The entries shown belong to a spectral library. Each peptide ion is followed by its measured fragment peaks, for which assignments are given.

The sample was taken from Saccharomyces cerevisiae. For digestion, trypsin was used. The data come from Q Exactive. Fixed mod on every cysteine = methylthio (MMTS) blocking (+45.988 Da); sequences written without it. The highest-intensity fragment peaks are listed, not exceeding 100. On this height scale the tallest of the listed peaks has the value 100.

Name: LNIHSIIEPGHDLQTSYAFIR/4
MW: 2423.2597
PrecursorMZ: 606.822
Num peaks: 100
169.133 22
171.076 3 int(TS-H2O)
175.118 22 y1
187.144 12
189.087 4 int(TS)
191.117 32 int(AF-CO)
197.128 4
201.122 4 int(SI)
211.108 3 b2-NH3
219.112 25 int(AF)
223.107 10
225.097 4 int(HS)
228.134 16 b2
230.077 11
233.164 12
235.107 17 int(YA)
241.129 4
251.150 11 int(IH)
253.093 4 int(HD)
258.156 51
271.176 9 y2-NH3
288.202 14 y2
292.139 4 int(PGH)
311.171 5
320.125 5
325.702 4
334.138 9
347.203 8
382.180 4
382.244 5
407.166 20 int(PGHD)
410.176 10
426.197 29
430.238 16
435.270 55 y3
448.249 35
475.249 10
478.277 13 b4
506.308 100 y4
518.197 4
520.250 9 int(PGHDL)
523.260 5
528.244 5
532.269 9
537.276 4
545.268 29 y14+++
547.296 8 b5-H2O
548.290 4
563.277 63
565.307 23 b5
580.304 5
587.790 5
636.339 10
648.307 14 int(PGHDLQ)
650.397 4 a6
658.349 12
660.377 22 b6-H2O
662.372 4
663.843 17 b12++
669.370 87 y5
676.361 24
678.393 28 b6
689.374 3
706.385 4
720.383 9 b13++
731.352 10
752.872 5 y13++
756.402 33 y6
784.414 12 b14++
791.479 19 b7
800.375 5
807.433 10
808.896 3 y14-NH3++
818.378 5
823.430 12
825.928 5 b15-H2O++
840.435 4
841.439 5
857.453 17 y7
860.430 4
860.945 4
902.476 3
920.524 21 b8
937.478 4
938.449 5
955.459 14
956.458 23
957.495 4
985.512 3 y8
1026.500 8
1034.484 11
1037.504 4
1045.518 3
1052.495 12
1053.507 13
1062.525 4
1173.566 19
1174.568 28
1213.618 5 y10
1381.658 3
Confidence: 99%

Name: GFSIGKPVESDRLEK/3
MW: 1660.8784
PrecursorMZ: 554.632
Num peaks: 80
116.071 14
120.073 5
120.081 86 imm F
129.102 100 y1-H2O
130.086 20 y1-NH3
136.075 63
143.117 4
145.097 3
147.113 30 y1
157.133 3
159.076 3
163.897 3
166.086 19
169.134 17
173.128 22
175.118 6
177.102 89 a2
178.133 3
183.112 4
183.149 28
186.124 60
187.108 6
191.084 6
197.128 5
201.124 11
205.096 23 b2
207.113 21
211.144 4
217.137 15
218.149 15
231.115 4
233.132 5
240.134 4
242.150 7
247.110 14
249.123 20
249.160 7
251.104 24
254.148 3
259.107 6
274.119 12 b3-H2O
277.119 39
277.148 5
279.099 12
279.133 17
292.129 17 b3
326.171 15 int(PVE)
359.209 4
388.255 18
416.223 7
487.322 4
536.787 23 y9++
556.315 4
558.359 13
618.771 7
627.358 7
629.349 4 y11++
629.843 6
671.335 4
673.388 5
685.886 13 y12++
724.855 5
725.821 6
729.401 19 y13++
730.413 21
746.389 6
747.399 7 y6
767.400 6
789.424 11
790.430 14
831.451 20 parent++
860.454 14
863.346 15
866.472 21
876.437 14 y7
926.450 6
944.464 5
1072.565 67 y9
1078.474 5
1236.526 5
Confidence: 99%

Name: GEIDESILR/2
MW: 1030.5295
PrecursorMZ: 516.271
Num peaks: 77
72.081 11
74.061 2
84.045 10 imm E-H2O
84.081 14
86.097 100 imm L/I
87.056 6
88.039 3 imm D
101.071 2
102.055 9 imm E
104.053 3
110.071 18
112.087 2 imm R-NH3
115.086 2
120.081 13
120.713 2
124.039 2
129.102 14
130.086 3
136.075 5
141.065 17
147.112 3
153.066 2
158.092 3 y1-NH3
159.075 21 a2
169.132 3
171.076 6
171.149 2
175.118 25 y1
183.149 2
186.122 2
187.071 31 b2
195.112 19
197.128 7
199.070 2 int(ES-H2O)
201.122 13 int(SI)
217.081 2 int(ES)
229.117 11 int(ID)
238.081 3
245.075 2 int(DE)
251.149 6
254.149 3
262.150 6
264.098 2
271.175 6 y2-NH3
288.202 9 y2
301.167 6
304.095 3
319.209 9
332.109 2 int(DES)
334.187 2
349.186 2
360.166 9
387.269 11
391.194 10
401.285 3 y3
403.207 2
417.271 7
427.179 2
451.779 2
459.232 8
488.318 21 y4
500.355 23
504.272 8
507.301 2
530.268 3
601.326 15
602.342 3
603.365 2
617.361 34 y5
637.413 16
714.378 2 y6-H2O
715.362 2 y6-NH3
732.385 63 y6
750.495 8
751.512 2
802.451 2
845.472 22 y7
Confidence: 99%